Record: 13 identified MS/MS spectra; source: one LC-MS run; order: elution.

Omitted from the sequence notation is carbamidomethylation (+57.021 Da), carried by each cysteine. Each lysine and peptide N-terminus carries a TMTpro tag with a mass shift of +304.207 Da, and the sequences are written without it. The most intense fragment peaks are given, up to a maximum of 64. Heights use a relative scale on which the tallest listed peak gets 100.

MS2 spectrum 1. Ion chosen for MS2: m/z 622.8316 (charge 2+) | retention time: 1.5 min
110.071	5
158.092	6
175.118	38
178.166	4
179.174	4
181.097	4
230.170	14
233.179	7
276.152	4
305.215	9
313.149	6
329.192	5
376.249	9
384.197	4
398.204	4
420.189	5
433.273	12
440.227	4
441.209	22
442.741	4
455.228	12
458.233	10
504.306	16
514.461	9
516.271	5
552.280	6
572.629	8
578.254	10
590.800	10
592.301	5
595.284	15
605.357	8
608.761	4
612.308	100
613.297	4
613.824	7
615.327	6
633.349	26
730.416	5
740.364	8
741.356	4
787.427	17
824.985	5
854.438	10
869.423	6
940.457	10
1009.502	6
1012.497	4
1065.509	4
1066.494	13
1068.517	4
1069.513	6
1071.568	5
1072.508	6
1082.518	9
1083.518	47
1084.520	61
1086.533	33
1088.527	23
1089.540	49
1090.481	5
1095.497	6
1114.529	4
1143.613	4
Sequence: AGAEPGPGER, probability 99%
Ion assignments: 158.092 y1-NH3, 175.118 y1, 305.215 whole tag, 376.249 b1, 433.273 b2, 440.227 y4-H2O, 441.209 y4-NH3, 458.233 y4, 504.306 b3, 595.284 y6-NH3, 605.357 a4, 612.308 y6, 613.824 precursor-H2O²⁺, 633.349 b4, 730.416 b5, 741.356 y7, 787.427 b6, 869.423 y9

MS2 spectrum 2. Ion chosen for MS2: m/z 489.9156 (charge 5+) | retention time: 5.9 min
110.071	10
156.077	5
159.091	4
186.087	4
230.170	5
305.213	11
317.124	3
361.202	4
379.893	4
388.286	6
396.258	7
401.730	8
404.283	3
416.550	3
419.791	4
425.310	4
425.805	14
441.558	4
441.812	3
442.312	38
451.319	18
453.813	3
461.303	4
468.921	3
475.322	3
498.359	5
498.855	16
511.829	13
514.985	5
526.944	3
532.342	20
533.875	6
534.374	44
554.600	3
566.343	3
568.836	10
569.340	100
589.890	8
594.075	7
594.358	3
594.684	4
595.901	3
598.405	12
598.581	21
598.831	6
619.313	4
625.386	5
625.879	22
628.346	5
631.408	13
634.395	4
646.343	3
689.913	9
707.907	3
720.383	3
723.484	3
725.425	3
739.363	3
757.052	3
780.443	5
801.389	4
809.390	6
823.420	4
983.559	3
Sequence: LKGDDLQAIKK, probability 99%
Ion assignments: 305.213 whole tag, 425.805 b2²⁺, 442.312 y2²⁺, 451.319 y1, 498.855 y3²⁺, 511.829 b4²⁺, 534.374 y4²⁺, 569.340 b5²⁺, 589.890 y5-NH3²⁺, 598.405 y5²⁺, 625.879 b6²⁺, 689.913 b7²⁺, 720.383 internal KGDD, 725.425 b8²⁺

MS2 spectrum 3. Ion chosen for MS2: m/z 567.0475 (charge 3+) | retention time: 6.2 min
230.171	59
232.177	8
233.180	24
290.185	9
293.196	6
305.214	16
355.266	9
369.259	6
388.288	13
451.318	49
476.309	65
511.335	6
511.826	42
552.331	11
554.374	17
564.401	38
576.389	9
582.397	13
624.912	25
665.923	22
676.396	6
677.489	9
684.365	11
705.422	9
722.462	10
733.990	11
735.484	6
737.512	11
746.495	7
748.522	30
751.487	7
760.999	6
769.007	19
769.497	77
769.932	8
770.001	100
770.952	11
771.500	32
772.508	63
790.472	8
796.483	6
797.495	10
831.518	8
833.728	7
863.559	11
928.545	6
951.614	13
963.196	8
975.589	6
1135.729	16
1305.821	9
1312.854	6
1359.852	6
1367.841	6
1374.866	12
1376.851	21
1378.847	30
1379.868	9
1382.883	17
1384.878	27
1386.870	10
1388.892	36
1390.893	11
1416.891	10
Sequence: KVDALLK, probability 99%
Ion assignments: 305.214 whole tag, 369.259 b1²⁺, 451.318 y1, 476.309 b3²⁺, 511.826 b4²⁺, 564.401 y2, 624.912 b6²⁺, 677.489 y3, 737.512 b1, 748.522 y4, 863.559 y5, 951.614 b3, 1135.729 b5

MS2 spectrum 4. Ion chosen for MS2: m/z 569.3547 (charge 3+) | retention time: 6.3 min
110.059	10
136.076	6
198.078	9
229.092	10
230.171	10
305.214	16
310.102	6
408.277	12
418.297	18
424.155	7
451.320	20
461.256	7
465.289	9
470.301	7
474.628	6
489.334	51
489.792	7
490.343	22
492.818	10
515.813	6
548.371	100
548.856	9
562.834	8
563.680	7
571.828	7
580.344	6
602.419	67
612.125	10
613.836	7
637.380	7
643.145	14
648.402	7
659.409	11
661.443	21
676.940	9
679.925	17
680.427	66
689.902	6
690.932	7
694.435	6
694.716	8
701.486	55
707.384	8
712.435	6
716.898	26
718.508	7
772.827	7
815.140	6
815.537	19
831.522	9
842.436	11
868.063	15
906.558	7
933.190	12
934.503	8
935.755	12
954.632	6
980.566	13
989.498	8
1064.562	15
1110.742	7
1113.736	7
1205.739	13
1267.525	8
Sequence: LALVNNTQPK, probability 99%
Ion assignments: 305.214 whole tag, 418.297 b1, 451.320 y1, 489.334 b2, 548.371 y2, 563.680 precursor-NH3³⁺, 602.419 b3, 659.409 y3-NH3, 701.486 b4

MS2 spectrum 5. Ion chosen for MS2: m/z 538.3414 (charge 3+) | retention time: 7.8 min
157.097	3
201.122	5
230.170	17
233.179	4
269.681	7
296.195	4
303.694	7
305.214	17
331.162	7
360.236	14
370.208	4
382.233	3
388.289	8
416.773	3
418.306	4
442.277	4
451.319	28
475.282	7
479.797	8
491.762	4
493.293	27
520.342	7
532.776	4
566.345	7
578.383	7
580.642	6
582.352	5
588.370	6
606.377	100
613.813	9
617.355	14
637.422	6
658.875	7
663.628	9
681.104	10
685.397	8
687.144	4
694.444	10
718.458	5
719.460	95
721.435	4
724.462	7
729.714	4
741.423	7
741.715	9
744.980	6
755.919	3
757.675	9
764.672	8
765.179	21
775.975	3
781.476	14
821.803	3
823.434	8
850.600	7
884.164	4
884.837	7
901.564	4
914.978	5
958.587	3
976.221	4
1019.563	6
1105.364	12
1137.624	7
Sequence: STLIISGVSK, probability 99%
Ion assignments: 157.097 internal GV, 201.122 internal IS, 269.681 y2²⁺, 305.214 whole tag, 331.162 internal SGVS, 382.233 y5-H2O²⁺, 451.319 y1, 475.282 b2-H2O, 493.293 b2, 520.342 y2-H2O, 578.383 a3, 588.370 b3-H2O, 606.377 b3, 637.422 y3, 694.444 y4, 719.460 b4, 781.476 y5, 901.564 b6-H2O, 958.587 b7-H2O

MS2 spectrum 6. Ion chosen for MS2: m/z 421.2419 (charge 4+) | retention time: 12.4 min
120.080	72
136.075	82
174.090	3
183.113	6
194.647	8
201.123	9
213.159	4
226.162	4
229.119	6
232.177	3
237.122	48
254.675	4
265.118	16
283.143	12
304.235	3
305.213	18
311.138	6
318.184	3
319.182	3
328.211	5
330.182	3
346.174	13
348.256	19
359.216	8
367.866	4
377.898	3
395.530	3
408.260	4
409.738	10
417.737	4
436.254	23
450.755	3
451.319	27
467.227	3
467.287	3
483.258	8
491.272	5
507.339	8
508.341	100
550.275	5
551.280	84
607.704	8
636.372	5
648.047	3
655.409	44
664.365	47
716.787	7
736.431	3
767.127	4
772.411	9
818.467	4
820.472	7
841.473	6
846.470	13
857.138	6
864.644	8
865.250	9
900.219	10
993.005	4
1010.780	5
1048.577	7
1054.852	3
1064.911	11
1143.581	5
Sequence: MDLVTYFGK, probability 99%
Ion assignments: 120.080 imm(F), 136.075 imm(Y), 183.113 internal VT-H2O, 201.123 internal VT, 213.159 internal LV, 226.162 y1²⁺, 229.119 internal DL, 237.122 internal TY-CO, 254.675 y2²⁺, 265.118 internal TY, 283.143 internal YF-CO, 305.213 whole tag, 311.138 internal YF, 328.211 y3²⁺, 408.260 a1, 409.738 y4²⁺, 436.254 b1, 451.319 y1, 508.341 y2, 551.280 b2, 636.372 a3, 655.409 y3, 664.365 b3, 818.467 y4, 841.473 precursor²⁺, 846.470 b5-H2O

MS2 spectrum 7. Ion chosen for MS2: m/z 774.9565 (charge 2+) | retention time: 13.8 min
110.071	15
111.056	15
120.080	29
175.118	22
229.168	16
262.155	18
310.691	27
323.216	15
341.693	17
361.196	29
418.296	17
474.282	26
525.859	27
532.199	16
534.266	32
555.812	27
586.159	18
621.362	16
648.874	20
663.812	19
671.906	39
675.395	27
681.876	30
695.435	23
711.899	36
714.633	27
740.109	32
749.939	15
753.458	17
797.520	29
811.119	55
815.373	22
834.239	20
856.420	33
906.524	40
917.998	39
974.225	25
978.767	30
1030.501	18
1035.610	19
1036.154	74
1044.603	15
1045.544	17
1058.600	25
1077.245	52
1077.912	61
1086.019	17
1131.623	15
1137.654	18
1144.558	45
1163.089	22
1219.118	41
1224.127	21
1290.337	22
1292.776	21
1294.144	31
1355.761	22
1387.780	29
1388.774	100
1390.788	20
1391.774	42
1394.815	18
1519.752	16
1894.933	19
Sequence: LSQSLLELWR, probability 90%
Ion assignments: 175.118 y1, 361.196 y2, 418.296 b1, 474.282 y3, 1044.603 y8, 1058.600 b7-NH3, 1131.623 y9

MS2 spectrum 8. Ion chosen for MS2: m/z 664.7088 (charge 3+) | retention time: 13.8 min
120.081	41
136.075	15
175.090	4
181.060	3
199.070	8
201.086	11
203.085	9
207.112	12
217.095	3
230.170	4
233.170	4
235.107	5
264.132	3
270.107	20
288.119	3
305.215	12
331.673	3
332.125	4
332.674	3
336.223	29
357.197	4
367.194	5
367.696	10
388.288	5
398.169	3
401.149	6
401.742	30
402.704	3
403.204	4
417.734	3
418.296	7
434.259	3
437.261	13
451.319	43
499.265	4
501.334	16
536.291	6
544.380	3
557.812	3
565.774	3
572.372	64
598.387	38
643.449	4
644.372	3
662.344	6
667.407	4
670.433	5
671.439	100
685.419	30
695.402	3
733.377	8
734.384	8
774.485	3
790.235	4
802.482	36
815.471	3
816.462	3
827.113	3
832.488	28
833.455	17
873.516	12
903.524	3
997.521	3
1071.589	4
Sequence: PVAVMAESAFSFK, probability 99%
Ion assignments: 120.081 imm(F), 175.090 internal MA-CO, 201.086 internal AE, 203.085 internal MA, 207.112 internal FS-CO, 217.095 internal FS-H2O, 235.107 internal FS, 270.107 internal AES-H2O, 288.119 internal AES, 305.215 whole tag, 332.125 internal MAE, 451.319 y1, 501.334 b2, 544.380 a3, 572.372 b3, 598.387 y2, 643.449 a4, 667.407 y3-H2O, 671.439 b4, 685.419 y3, 774.485 a5, 802.482 b5, 832.488 y4, 873.516 b6, 903.524 y5, 1071.589 b8-H2O

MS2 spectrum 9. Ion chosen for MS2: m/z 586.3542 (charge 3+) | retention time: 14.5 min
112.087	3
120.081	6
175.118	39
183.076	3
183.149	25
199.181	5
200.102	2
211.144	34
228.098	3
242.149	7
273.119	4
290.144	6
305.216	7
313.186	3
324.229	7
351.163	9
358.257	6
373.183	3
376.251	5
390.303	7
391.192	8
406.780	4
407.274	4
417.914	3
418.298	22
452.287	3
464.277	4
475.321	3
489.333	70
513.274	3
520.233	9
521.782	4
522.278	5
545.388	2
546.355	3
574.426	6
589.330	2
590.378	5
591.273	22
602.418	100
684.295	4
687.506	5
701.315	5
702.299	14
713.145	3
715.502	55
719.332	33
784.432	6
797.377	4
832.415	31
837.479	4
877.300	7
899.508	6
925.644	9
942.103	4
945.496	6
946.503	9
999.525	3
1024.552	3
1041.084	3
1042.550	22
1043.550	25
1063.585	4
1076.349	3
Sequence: IALLPLLQAETDR, probability 99%
Ion assignments: 112.087 imm(R-NH3), 175.118 y1, 183.149 internal LP-CO, 200.102 internal QA, 211.144 internal LP, 242.149 internal LQ, 273.119 y2-NH3, 290.144 y2, 305.216 whole tag, 313.186 internal LQA, 324.229 internal LLP, 351.163 y6-H2O²⁺, 373.183 y3-H2O, 390.303 a1, 391.192 y3, 418.298 b1, 452.287 internal PLLQ, 489.333 b2, 513.274 y9-NH3²⁺, 520.233 y4, 521.782 y9²⁺, 574.426 a3, 591.273 y5, 602.418 b3, 687.506 a4, 701.315 y6-H2O, 702.299 y6-NH3, 715.502 b4, 719.332 y6, 832.415 y7, 925.644 b6, 945.496 y8, 1024.552 y9-H2O, 1042.550 y9, 1043.550 y9+i

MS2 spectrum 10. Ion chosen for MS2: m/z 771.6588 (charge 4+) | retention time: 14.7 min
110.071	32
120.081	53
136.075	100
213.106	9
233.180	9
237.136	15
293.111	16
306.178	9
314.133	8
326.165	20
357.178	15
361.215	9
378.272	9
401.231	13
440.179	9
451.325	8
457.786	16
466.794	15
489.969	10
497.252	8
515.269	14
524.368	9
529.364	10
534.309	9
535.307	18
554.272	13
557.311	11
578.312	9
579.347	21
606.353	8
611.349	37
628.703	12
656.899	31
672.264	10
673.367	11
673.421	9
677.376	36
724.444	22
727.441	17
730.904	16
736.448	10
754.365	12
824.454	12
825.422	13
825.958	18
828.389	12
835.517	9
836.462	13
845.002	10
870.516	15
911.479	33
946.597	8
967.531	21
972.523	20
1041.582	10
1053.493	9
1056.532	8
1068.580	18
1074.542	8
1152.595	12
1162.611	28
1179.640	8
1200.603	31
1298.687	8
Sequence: TEAAFSYYEFLLHVQQQICK, probability 90%
Ion assignments: 110.071 imm(H), 120.081 imm(F), 136.075 imm(Y), 306.178 y2²⁺, 378.272 a1, 440.179 internal YEF, 451.325 y1, 535.307 b2, 606.353 b3, 611.349 y2, 677.376 b4, 724.444 y3, 824.454 b5, 911.479 b6, 1056.532 b7-H2O, 1074.542 b7

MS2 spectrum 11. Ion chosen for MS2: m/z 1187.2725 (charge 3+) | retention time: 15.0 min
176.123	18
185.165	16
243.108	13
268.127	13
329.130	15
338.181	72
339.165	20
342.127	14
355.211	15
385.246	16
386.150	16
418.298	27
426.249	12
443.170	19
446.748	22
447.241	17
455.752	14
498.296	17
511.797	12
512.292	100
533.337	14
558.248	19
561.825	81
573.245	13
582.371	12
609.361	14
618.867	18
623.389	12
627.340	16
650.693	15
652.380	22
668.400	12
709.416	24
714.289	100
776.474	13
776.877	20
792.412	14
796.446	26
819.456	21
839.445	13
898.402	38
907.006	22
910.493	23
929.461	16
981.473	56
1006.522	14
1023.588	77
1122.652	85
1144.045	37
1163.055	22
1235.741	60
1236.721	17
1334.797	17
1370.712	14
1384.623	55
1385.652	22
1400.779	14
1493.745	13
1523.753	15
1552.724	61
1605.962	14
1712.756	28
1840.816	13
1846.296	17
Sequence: LYQSNLVLVSAINGACPAGGCLVALTCDYR, probability 99%
Ion assignments: 243.108 internal NGA, 329.130 internal ACP, 338.181 y2, 385.246 internal VALT, 386.150 internal GACP, 418.298 b1, 443.170 internal PAGGC, 709.416 b3, 714.289 y5, 776.877 y14²⁺, 796.446 b4, 898.402 y7, 910.493 b5, 1023.588 b6, 1122.652 b7, 1163.055 y22²⁺, 1235.741 b8, 1334.797 b9, 1384.623 y12, 1552.724 y14, 1605.962 b12, 1712.756 y15, 1840.816 y17

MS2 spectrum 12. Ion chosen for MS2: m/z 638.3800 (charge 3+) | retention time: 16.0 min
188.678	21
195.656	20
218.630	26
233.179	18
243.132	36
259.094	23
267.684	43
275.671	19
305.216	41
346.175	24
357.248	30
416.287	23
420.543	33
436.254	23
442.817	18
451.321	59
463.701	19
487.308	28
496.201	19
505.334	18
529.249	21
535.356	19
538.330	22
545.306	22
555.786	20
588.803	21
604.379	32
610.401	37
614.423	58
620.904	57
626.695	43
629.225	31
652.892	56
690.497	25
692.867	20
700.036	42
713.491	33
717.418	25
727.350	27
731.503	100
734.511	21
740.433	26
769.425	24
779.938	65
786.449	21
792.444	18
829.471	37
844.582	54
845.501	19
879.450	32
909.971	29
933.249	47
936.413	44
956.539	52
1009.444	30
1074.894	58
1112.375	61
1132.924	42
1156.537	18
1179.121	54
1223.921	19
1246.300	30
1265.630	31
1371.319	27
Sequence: ILTVLEEAMGTK, probability 90%
Ion assignments: 267.684 y2-H2O²⁺, 305.216 whole tag, 451.321 y1, 614.423 b3-H2O, 713.491 b4-H2O, 731.503 b4, 740.433 y4, 844.582 b5

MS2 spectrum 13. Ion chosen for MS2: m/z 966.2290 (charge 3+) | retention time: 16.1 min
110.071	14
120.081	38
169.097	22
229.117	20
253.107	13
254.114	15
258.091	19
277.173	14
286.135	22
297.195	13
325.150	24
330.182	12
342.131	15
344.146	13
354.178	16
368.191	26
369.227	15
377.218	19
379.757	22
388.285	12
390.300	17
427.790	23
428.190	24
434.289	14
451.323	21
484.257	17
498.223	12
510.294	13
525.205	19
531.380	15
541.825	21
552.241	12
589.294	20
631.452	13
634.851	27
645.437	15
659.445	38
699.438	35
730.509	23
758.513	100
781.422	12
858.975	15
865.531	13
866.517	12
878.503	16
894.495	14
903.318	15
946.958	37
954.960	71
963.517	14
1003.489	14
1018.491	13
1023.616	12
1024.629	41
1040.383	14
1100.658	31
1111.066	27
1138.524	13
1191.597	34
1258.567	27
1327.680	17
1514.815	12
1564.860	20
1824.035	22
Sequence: LLQVPSSAFADVEVLGPAVTFK, probability 90%
Ion assignments: 120.081 imm(F), 344.146 internal DVE, 390.300 a1, 434.289 y1-NH3, 451.323 y1, 531.380 b2, 631.452 a3, 659.445 b3, 699.438 y3, 758.513 b4, 1023.616 y7, 1100.658 b8

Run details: The sample material stems from Homo sapiens. The sample: run type: fraction series; material: spinal cord tissue; extract: high-pH reversed-phase peptide fraction; fraction: 28. Protease used: trypsin. Mass spectrometer: Orbitrap Astral. Fragmentation method: HCD.